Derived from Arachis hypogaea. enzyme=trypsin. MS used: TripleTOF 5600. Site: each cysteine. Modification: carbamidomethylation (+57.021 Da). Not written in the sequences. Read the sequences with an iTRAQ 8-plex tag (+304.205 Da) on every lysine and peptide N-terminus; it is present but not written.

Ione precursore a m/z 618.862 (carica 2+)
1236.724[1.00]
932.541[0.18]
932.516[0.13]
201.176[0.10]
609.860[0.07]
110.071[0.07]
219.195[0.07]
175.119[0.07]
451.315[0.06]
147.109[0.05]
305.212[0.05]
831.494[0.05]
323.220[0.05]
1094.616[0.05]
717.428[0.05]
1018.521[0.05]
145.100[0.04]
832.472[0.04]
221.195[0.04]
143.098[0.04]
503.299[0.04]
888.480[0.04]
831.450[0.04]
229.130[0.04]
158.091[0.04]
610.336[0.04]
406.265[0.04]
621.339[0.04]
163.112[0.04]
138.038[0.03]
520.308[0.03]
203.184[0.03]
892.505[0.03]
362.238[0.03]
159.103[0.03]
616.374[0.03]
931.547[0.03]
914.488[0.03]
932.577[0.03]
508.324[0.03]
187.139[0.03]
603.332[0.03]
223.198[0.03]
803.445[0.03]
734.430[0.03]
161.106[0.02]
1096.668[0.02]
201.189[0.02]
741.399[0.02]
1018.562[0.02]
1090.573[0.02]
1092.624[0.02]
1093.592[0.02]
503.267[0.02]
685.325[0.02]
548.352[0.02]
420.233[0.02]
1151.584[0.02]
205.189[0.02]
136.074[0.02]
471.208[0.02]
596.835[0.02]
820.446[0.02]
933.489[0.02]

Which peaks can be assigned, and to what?
y_1 +R 175.119, y_5 503.299, y_6 +I 616.374, y_7 +T 717.428, b_1 +T 406.265, b_2 +N 520.308, b_3 +T 621.339, b_4 +I 734.430, b_6 +SA 892.505, y_1-17 158.091, y_2-17 229.130, b_2-17 503.267, b_3-18 603.332, b_5-18 803.445, prec-18^2+ 609.860, prec 1236.724, cleaved tag 305.212

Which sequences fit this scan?
TNTISAVAR (0.99)

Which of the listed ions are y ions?
y1, y5, y6 and y7.

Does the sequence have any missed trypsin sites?
Zero.